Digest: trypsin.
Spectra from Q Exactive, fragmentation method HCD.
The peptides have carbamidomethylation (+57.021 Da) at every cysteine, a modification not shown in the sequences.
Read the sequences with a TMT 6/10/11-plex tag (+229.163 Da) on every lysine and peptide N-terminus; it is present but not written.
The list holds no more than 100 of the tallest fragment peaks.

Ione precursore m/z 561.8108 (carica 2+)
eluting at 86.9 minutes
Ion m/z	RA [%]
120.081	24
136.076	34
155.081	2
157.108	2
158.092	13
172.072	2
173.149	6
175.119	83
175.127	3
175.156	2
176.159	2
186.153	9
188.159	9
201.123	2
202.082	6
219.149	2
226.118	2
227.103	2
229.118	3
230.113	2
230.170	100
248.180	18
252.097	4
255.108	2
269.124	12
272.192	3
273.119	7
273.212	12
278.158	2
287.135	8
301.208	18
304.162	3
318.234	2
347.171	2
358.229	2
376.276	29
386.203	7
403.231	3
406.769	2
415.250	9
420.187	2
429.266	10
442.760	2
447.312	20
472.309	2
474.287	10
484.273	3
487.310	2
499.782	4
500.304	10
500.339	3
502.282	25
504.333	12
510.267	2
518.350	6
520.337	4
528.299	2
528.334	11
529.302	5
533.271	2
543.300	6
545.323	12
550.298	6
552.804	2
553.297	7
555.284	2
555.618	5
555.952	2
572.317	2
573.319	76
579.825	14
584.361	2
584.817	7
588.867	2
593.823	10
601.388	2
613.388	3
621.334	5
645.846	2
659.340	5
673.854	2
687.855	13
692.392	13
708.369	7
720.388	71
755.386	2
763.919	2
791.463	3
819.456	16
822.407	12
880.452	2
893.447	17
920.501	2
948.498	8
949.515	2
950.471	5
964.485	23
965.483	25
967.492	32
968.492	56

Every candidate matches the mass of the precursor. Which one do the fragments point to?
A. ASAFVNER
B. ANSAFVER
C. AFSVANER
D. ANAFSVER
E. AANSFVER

B

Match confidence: very high
Identified fragments: 120.081 imm. F | 157.108 y1-H2O | 158.092 y1-NH3 | 175.119 y1 | 230.170 whole tag | 255.108 internal-NSA-H2O | 273.119 internal-NSA | 273.212 a1 | 287.135 y2-NH3 | 301.208 b1 | 304.162 y2 | 386.203 y3-NH3 | 403.231 y3 | 415.250 b2 | 420.187 internal-NSAF | 474.287 a3 | 484.273 b3-H2O | 502.282 b3 | 533.271 y4-NH3 | 545.323 a4 | 550.298 y4 | 552.804 parent-H2O++ | 553.297 parent-NH3++ | 573.319 b4 | 621.334 y5 | 692.392 a5 | 708.369 y6 | 720.388 b5 | 791.463 a6 | 819.456 b6 | 822.407 y7 | 920.501 a7 | 948.498 b7